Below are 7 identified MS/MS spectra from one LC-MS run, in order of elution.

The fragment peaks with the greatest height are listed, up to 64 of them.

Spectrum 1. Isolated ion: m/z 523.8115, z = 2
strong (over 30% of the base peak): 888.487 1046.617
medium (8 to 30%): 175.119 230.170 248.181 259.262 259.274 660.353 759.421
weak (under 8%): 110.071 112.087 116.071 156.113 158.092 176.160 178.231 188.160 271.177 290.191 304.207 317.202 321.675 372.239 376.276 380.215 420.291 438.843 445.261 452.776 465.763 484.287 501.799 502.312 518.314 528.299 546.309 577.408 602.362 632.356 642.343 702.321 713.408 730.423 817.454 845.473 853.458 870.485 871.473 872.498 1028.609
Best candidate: (tmt)-SQTNVLR
Posterior probability: 0.99
Monoisotopic mass: 1045.6083 Da
Intensity explained: 54%
Bond coverage: 6 of 6
Taxon: Bacillus subtilis
Peak annotations:
* 175.119 = y1
* 602.362 = y5
* 730.423 = y6
* 317.202 = b1
* 445.261 = b2
* 546.309 = b3
* 660.353 = b4
* 759.421 = b5
* 872.498 = b6
* 158.092 = y1-NH3
* 271.177 = y2-NH3
* 484.287 = y4-NH3
* 528.299 = b3-H2O
* 642.343 = b4-H2O
* 518.314 = a3
* 632.356 = a4
* 1046.617 = prec
* 112.087 = imm. R-NH3
* 230.170 = cleaved tag

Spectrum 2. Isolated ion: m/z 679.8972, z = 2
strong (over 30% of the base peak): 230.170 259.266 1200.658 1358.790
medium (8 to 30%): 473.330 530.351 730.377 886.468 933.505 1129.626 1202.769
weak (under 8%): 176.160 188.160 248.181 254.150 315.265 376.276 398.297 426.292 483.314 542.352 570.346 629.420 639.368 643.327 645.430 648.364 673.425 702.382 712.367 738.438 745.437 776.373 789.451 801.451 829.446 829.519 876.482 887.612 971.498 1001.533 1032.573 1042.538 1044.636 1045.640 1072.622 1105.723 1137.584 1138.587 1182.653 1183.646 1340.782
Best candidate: (ac)-MIGILAGMGPK(tmt)
Posterior probability: 0.90
Monoisotopic mass: 1357.7665 Da
Intensity explained: 18%
Bond coverage: 4 of 10
Taxon: Bacillus subtilis
Peak annotations:
* 376.276 = y1
* 473.330 = y2
* 530.351 = y3
* 789.451 = y6
* 230.170 = cleaved tag

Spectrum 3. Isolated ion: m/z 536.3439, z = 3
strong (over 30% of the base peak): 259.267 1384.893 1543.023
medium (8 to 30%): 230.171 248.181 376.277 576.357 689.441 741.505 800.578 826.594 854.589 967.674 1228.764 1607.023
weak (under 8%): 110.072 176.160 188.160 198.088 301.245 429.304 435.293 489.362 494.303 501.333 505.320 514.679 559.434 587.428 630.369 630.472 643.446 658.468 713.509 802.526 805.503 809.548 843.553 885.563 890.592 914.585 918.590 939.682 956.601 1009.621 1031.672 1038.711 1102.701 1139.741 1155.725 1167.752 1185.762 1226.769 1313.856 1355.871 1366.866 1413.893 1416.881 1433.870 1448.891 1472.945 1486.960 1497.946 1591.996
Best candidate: (tmt)-K(tmt)AM(ox)ILAEK(tmt)
Posterior probability: 0.90
Monoisotopic mass: 1606.0096 Da
Intensity explained: 32%
Bond coverage: 7 of 7
Taxon: Bacillus subtilis
Peak annotations:
* 376.277 = y1
* 505.320 = y2
* 576.357 = y3
* 689.441 = y4
* 802.526 = y5
* 587.428 = b1
* 658.468 = b2
* 805.503 = b3
* 918.590 = b4
* 1031.672 = b5
* 1102.701 = b6
* 885.563 = y6-CH4SO
* 956.601 = y7-CH4SO
* 741.505 = b3-CH4SO
* 854.589 = b4-CH4SO
* 967.674 = b5-CH4SO
* 1038.711 = b6-CH4SO
* 1167.752 = b7-CH4SO
* 559.434 = a1
* 630.472 = a2
* 890.592 = a4
* 1607.023 = prec
* 230.171 = cleaved tag

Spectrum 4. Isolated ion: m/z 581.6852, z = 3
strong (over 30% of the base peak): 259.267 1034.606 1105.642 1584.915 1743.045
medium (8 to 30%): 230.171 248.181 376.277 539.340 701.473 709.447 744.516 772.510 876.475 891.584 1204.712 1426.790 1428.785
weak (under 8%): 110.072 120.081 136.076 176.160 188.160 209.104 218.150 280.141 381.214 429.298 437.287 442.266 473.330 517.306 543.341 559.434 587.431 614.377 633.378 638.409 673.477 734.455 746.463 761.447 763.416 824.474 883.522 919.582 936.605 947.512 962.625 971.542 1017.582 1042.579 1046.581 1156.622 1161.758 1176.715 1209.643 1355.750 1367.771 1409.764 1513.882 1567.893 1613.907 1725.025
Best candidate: (tmt)-K(tmt)NAFDAVYK(tmt)
Posterior probability: 0.99
Monoisotopic mass: 1742.0335 Da
Intensity explained: 59%
Bond coverage: 8 of 8
Taxon: Bacillus subtilis
Peak annotations:
* 376.277 = y1
* 539.340 = y2
* 638.409 = y3
* 709.447 = y4
* 824.474 = y5
* 971.542 = y6
* 1042.579 = y7
* 1156.622 = y8
* 587.431 = b1
* 701.473 = b2
* 772.510 = b3
* 919.582 = b4
* 1034.606 = b5
* 1105.642 = b6
* 1204.712 = b7
* 1367.771 = b8
* 1017.582 = b5-NH3
* 559.434 = a1
* 673.477 = a2
* 744.516 = a3
* 891.584 = a4
* 1176.715 = a7
* 1743.045 = prec
* 120.081 = imm. F
* 136.076 = imm. Y
* 230.171 = cleaved tag

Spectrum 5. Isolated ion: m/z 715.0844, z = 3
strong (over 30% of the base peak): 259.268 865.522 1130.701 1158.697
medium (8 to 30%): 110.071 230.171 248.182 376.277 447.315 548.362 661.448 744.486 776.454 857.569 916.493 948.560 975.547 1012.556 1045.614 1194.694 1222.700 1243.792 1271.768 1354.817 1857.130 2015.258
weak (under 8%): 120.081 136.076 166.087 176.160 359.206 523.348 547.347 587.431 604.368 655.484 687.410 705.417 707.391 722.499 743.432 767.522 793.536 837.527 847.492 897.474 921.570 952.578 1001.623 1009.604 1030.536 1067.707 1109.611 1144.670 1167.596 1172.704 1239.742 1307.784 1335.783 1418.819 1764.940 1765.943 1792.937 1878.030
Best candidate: (tmt)-K(tmt)YDM(ox)PIIM(ox)LTAK(tmt)
Posterior probability: 0.99
Monoisotopic mass: 2142.2401 Da
Intensity explained: 50%
Bond coverage: 10 of 11
Taxon: Bacillus subtilis
Peak annotations:
* 376.277 = y1
* 447.315 = y2
* 548.362 = y3
* 661.448 = y4
* 921.570 = y6
* 587.431 = b1
* 865.522 = b3
* 1012.556 = b4
* 1109.611 = b5
* 1222.700 = b6
* 1335.783 = b7
* 744.486 = y5-CH4SO
* 857.569 = y6-CH4SO
* 1067.707 = y8-CH4SO
* 948.560 = b4-CH4SO
* 1045.614 = b5-CH4SO
* 1158.697 = b6-CH4SO
* 1418.819 = b8-CH4SO
* 722.499 = a2
* 837.527 = a3
* 1194.694 = a6
* 1307.784 = a7
* 136.076 = imm. Y
* 230.171 = cleaved tag

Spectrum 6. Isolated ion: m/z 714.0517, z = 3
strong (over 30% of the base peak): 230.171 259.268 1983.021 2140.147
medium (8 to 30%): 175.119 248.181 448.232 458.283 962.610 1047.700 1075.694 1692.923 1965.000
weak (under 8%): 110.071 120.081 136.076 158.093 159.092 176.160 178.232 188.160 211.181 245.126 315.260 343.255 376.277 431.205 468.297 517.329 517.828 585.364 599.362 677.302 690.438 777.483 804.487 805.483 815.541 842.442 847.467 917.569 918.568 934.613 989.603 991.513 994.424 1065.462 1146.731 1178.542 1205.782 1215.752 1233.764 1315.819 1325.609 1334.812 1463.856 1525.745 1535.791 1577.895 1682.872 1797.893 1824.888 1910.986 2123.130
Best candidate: (tmt)-IDK(tmt)FLASTENDWSR
Posterior probability: 0.99
Monoisotopic mass: 2139.1366 Da
Intensity explained: 48%
Bond coverage: 12 of 13
Taxon: Bacillus subtilis
Peak annotations:
* 175.119 = y1
* 448.232 = y3
* 677.302 = y5
* 994.424 = y8
* 1065.462 = y9
* 1178.542 = y10
* 1325.609 = y11
* 1682.872 = y12
* 1797.893 = y13
* 343.255 = b1
* 458.283 = b2
* 815.541 = b3
* 962.610 = b4
* 1075.694 = b5
* 1146.731 = b6
* 1233.764 = b7
* 1334.812 = b8
* 1463.856 = b9
* 1577.895 = b10
* 1692.923 = b11
* 158.093 = y1-NH3
* 245.126 = y2-NH3
* 431.205 = y3-NH3
* 1215.752 = b7-H2O
* 315.260 = a1
* 934.613 = a4
* 1047.700 = a5
* 2140.147 = prec
* 120.081 = imm. F
* 159.092 = imm. W
* 230.171 = cleaved tag

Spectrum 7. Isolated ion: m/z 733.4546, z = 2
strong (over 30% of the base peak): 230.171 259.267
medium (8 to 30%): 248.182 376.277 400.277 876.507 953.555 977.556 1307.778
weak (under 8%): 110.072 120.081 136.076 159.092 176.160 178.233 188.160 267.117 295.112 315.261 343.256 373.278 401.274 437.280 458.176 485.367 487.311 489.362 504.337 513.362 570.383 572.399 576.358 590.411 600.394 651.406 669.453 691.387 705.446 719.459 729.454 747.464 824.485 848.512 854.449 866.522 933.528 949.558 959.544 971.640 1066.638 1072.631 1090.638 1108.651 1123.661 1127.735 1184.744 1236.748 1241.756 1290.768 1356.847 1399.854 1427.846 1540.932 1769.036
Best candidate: (tmt)-LGISFETIK(tmt)
Posterior probability: 0.99
Monoisotopic mass: 1464.8958 Da
Intensity explained: 45%
Bond coverage: 8 of 8
Taxon: Bacillus subtilis
Peak annotations:
* 376.277 = y1
* 489.362 = y2
* 590.411 = y3
* 719.459 = y4
* 866.522 = y5
* 953.555 = y6
* 1066.638 = y7
* 1123.661 = y8
* 343.256 = b1
* 400.277 = b2
* 513.362 = b3
* 600.394 = b4
* 747.464 = b5
* 876.507 = b6
* 977.556 = b7
* 1090.638 = b8
* 572.399 = y3-H2O
* 848.512 = y5-H2O
* 729.454 = b5-H2O
* 959.544 = b7-H2O
* 1072.631 = b8-H2O
* 315.261 = a1
* 485.367 = a3
* 949.558 = a7
* 120.081 = imm. F
* 230.171 = cleaved tag

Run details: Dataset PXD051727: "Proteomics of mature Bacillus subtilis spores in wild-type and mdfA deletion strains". Species of origin: Bacillus subtilis PY79. Digestion enzyme: trypsin. The measurements were made on Orbitrap Fusion.